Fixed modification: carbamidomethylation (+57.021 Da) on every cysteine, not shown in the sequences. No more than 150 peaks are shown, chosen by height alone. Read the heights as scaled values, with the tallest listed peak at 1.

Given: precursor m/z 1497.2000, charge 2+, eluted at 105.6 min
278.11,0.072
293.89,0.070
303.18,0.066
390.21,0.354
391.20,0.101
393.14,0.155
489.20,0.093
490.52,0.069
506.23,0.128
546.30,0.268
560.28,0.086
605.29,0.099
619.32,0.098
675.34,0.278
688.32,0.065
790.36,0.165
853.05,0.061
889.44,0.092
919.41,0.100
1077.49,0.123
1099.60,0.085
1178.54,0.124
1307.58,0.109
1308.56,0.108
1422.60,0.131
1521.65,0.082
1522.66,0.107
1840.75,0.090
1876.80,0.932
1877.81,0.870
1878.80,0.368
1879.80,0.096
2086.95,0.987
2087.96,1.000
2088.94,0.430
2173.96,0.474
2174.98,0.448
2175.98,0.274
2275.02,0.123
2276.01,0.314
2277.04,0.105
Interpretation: VLDNYLTSPLPEEVDETSAEDEGVSQR as its M+1 isotope
Confidence: 90%
Modifications: none
Chemical formula: C126H198N32O52
Monoisotopic mass: 2991.3833 Da
Explained intensity: 86%
Bonds covered: 16 of 26
Residues the ladder does not order: V1-Y5, P9-L10, P11-E13, S18-A19, G23-V24, Q26-R27
What each peak is: 303.18 y2; 390.21 y3; 546.30 y5; 675.34 y6; 790.36 y7; 919.41 y8; 1077.49 y10; 1178.54 y11; 1307.58 y12; 1422.60 y13; 1521.65 y14; 1876.80 y17; 2086.95 y19; 2173.96 y20; 2275.02 y21; 605.29 b5; 889.44 b8-NH3; 278.11 internal-NY; 391.20 internal-NYL; 393.14 internal-DNY; 506.23 internal-LDNY; 1522.66 y14 M+1; 1877.81 y17 M+1; 1878.80 y17 M+2; 1879.80 y17 M+3; 2087.96 y19 M+1; 2174.98 y20 M+1; 2175.98 y20 M+2; 2276.01 y21 M+1

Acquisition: Material from Homo sapiens was analysed. Experimental condition: material: erythroid cells differentiated from umbilical cord blood; fraction: SCX fraction 2; method: label-free, Q Exactive. The enzyme used for digestion was trypsin. Fragmentation was carried out by HCD.